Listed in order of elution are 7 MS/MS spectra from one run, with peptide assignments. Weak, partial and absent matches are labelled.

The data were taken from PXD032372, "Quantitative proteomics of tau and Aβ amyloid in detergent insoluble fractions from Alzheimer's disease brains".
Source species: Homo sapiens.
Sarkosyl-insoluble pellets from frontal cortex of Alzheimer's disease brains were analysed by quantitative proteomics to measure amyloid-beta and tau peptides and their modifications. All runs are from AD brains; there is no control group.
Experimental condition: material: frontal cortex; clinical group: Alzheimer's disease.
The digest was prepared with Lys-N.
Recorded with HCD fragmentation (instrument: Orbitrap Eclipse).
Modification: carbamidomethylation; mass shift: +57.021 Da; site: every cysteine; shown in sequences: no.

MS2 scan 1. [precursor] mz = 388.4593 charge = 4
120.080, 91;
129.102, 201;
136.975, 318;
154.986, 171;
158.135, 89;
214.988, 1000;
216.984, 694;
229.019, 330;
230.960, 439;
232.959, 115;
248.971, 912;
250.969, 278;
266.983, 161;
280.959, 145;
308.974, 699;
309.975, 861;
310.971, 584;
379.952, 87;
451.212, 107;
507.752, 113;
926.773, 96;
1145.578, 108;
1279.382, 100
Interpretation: unidentified
Measured neutral mass: 1549.808 Da

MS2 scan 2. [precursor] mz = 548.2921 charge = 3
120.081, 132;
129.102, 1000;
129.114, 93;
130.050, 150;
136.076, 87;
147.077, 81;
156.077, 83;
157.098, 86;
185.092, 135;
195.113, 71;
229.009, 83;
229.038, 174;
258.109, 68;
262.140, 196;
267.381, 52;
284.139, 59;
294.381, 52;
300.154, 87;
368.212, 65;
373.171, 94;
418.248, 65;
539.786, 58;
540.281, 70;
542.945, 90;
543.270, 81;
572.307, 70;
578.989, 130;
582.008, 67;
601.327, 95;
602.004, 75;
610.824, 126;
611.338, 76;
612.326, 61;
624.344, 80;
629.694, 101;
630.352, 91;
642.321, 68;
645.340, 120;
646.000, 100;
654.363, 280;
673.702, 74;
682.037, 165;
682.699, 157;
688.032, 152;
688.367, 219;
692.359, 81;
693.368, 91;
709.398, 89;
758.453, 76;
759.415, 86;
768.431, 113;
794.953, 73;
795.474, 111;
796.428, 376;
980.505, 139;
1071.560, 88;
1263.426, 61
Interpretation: KEGKEPSEIGNLVKD
Estimated probability: 90%
Protein: Microtubule-actin cross-linking factor 1, isoforms 1/2/3/4/5 (MACF1, Q9UPN3)
Measured neutral mass: 1641.854 Da
Residues the ladder does not order: K1-E2, G3-E5, P6-E8, I9-V13, K14-D15
Matched peaks:
120.081, 132 = n/a;
129.102, 1000 = n/a;
129.114, 93 = n/a;
130.050, 150 = n/a;
136.076, 87 = n/a;
147.077, 81 = n/a;
156.077, 83 = n/a;
157.098, 86 = n/a;
185.092, 135 = n/a;
195.113, 71 = n/a;
229.009, 83 = n/a;
229.038, 174 = n/a;
258.109, 68 = n/a;
262.140, 196 = y(2);
267.381, 52 = n/a;
284.139, 59 = n/a;
294.381, 52 = n/a;
300.154, 87 = n/a;
368.212, 65 = n/a;
373.171, 94 = n/a;
418.248, 65 = n/a;
539.786, 58 = n/a;
540.281, 70 = n/a;
542.945, 90 = n/a;
543.270, 81 = n/a;
572.307, 70 = b(5);
578.989, 130 = n/a;
582.008, 67 = n/a;
601.327, 95 = n/a;
602.004, 75 = n/a;
610.824, 126 = n/a;
611.338, 76 = n/a;
612.326, 61 = n/a;
624.344, 80 = n/a;
629.694, 101 = n/a;
630.352, 91 = n/a;
642.321, 68 = n/a;
645.340, 120 = n/a;
646.000, 100 = n/a;
654.363, 280 = n/a;
673.702, 74 = n/a;
682.037, 165 = n/a;
682.699, 157 = n/a;
688.032, 152 = n/a;
688.367, 219 = n/a;
692.359, 81 = n/a;
693.368, 91 = y(13)^2;
709.398, 89 = n/a;
758.453, 76 = y(7);
759.415, 86 = n/a;
768.431, 113 = n/a;
794.953, 73 = n/a;
795.474, 111 = n/a;
796.428, 376 = n/a;
980.505, 139 = b(9)-H2O;
1071.560, 88 = y(10);
1263.426, 61 = n/a

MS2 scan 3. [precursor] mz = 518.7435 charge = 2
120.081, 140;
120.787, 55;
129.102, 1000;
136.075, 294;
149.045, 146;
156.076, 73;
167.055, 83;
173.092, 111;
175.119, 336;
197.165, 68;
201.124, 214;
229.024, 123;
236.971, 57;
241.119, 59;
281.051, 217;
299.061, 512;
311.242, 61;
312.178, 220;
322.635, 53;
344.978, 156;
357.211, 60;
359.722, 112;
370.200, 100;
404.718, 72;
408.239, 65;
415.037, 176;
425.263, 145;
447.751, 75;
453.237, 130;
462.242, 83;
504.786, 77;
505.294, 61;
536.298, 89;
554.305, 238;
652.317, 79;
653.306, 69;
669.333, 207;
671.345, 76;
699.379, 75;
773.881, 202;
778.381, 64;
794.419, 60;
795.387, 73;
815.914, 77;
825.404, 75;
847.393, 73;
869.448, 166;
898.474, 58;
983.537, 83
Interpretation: not identified
Measured neutral mass: 1035.472 Da
Some peaks fit a peptide that may have been co-isolated: KEVSM(ox)DDHKLSLDELHR, 4+, precursor 517.76. Ions: 175.119 [y(1)], 312.178 [y(2)], 357.211 [b(3)], 425.263 [y(3)], 554.305 [y(4)], 669.333 [y(5)], 869.448 [y(7)]

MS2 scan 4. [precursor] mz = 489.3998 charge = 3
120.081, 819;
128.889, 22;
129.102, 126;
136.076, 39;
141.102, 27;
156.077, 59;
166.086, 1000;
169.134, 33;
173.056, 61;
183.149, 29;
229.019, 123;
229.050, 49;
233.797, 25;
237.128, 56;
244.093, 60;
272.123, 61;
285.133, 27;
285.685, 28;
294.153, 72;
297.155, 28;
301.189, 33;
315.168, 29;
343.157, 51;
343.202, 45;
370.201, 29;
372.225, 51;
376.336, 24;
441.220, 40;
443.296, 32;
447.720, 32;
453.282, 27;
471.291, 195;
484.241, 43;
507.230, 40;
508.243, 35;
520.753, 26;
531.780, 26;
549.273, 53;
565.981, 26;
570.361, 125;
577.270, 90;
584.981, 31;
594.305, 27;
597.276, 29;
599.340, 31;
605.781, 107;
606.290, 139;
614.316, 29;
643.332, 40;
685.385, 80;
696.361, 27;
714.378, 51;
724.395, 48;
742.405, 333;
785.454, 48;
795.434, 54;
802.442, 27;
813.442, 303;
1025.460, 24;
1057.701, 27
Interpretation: not identified
Measured neutral mass: 1465.178 Da
Some peaks fit a peptide that may have been co-isolated: KATAVVDGAF, 2+, precursor 489.77. Ions: 166.086 [y(1)], 301.189 [b(3)], 372.225 [b(4)], 471.291 [b(5)], 508.243 [y(5)], 570.361 [b(6)], 685.385 [b(7)], 742.405 [b(8)], 813.442 [b(9)]

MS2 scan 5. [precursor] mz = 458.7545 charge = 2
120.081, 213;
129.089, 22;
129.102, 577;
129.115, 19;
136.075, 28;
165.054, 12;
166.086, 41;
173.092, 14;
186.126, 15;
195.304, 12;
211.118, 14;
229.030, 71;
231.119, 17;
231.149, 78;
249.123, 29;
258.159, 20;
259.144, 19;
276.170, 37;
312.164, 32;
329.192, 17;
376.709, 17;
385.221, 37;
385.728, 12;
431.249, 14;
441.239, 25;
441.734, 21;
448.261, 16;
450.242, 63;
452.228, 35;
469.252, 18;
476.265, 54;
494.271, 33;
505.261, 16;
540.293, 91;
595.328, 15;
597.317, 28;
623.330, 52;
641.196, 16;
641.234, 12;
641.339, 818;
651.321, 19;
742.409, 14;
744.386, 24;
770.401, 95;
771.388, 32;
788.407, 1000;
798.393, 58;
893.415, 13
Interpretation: KFTARFF
Estimated probability: 95%
Measured neutral mass: 915.494 Da
Residues the ladder does not order: R5-F6
Matched peaks:
120.081, 213 = imm(F);
129.089, 22 = n/a;
129.102, 577 = n/a;
129.115, 19 = imm(R);
136.075, 28 = n/a;
165.054, 12 = n/a;
166.086, 41 = y(1);
173.092, 14 = internal TA;
186.126, 15 = n/a;
195.304, 12 = n/a;
211.118, 14 = n/a;
229.030, 71 = n/a;
231.119, 17 = n/a;
231.149, 78 = n/a;
249.123, 29 = internal FT;
258.159, 20 = b(2)-H2O;
259.144, 19 = b(2)-NH3;
276.170, 37 = b(2);
312.164, 32 = y(5)-H2O^2;
329.192, 17 = internal TAR;
376.709, 17 = n/a;
385.221, 37 = n/a;
385.728, 12 = n/a;
431.249, 14 = n/a;
441.239, 25 = n/a;
441.734, 21 = n/a;
448.261, 16 = b(4);
450.242, 63 = p-NH3^2;
452.228, 35 = y(3)-NH3;
469.252, 18 = y(3);
476.265, 54 = n/a;
494.271, 33 = n/a;
505.261, 16 = n/a;
540.293, 91 = y(4);
595.328, 15 = n/a;
597.317, 28 = n/a;
623.330, 52 = y(5)-H2O;
641.196, 16 = n/a;
641.234, 12 = n/a;
641.339, 818 = y(5);
651.321, 19 = n/a;
742.409, 14 = n/a;
744.386, 24 = n/a;
770.401, 95 = y(6)-H2O;
771.388, 32 = y(6)-NH3;
788.407, 1000 = y(6);
798.393, 58 = n/a;
893.415, 13 = n/a

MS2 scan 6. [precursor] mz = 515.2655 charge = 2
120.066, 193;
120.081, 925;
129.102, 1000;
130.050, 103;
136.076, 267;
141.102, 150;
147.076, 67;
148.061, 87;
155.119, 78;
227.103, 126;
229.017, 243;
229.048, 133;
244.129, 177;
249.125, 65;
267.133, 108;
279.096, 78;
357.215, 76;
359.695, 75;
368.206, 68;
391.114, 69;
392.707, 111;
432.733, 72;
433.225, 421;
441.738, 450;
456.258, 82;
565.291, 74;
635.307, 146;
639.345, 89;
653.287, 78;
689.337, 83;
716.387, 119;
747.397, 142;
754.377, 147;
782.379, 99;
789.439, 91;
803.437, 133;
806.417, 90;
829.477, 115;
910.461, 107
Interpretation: KDLKDYFT
Estimated probability: 65%
Measured neutral mass: 1028.516 Da
Matched peaks:
120.066, 193 = y(1);
120.081, 925 = imm(F);
129.102, 1000 = n/a;
130.050, 103 = n/a;
136.076, 267 = imm(Y);
141.102, 150 = n/a;
147.076, 67 = n/a;
148.061, 87 = n/a;
155.119, 78 = n/a;
227.103, 126 = b(2)-NH3;
229.017, 243 = n/a;
229.048, 133 = n/a;
244.129, 177 = b(2);
249.125, 65 = y(2)-H2O;
267.133, 108 = y(2);
279.096, 78 = n/a;
357.215, 76 = b(3);
359.695, 75 = n/a;
368.206, 68 = n/a;
391.114, 69 = n/a;
392.707, 111 = n/a;
432.733, 72 = n/a;
433.225, 421 = n/a;
441.738, 450 = n/a;
456.258, 82 = n/a;
565.291, 74 = n/a;
635.307, 146 = n/a;
639.345, 89 = n/a;
653.287, 78 = n/a;
689.337, 83 = n/a;
716.387, 119 = n/a;
747.397, 142 = n/a;
754.377, 147 = n/a;
782.379, 99 = n/a;
789.439, 91 = n/a;
803.437, 133 = n/a;
806.417, 90 = n/a;
829.477, 115 = n/a;
910.461, 107 = b(7)

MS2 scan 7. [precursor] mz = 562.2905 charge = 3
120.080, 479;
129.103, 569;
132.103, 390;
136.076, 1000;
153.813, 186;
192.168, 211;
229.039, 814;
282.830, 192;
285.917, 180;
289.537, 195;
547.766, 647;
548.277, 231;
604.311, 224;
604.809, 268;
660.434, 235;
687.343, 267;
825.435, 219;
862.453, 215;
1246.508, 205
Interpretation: no peptide assigned
Measured neutral mass: 1683.850 Da